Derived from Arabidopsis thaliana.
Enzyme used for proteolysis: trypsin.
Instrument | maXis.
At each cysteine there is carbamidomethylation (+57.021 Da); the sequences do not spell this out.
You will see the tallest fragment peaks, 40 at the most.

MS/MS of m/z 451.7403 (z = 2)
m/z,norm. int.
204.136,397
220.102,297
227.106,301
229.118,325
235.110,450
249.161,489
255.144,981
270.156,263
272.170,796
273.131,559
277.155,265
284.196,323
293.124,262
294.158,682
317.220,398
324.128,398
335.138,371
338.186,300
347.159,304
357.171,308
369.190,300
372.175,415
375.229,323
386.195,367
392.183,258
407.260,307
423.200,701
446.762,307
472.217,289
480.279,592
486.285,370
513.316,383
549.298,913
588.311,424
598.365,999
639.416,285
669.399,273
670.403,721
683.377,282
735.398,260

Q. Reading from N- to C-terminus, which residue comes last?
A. That is lysine (K).

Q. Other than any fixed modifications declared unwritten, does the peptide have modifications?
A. Nope.

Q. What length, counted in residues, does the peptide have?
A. 8 residues.

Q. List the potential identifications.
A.
- GHVEYLGK: 95%

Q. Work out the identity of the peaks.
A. 204.136: y2 +GK, 317.220: y3 +L, 480.279: y4 +Y, 294.158: b3 +GHV, 423.200: b4 +E

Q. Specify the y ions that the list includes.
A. y2, y3 and y4.

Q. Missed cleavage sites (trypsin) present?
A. Missed cleavages: none.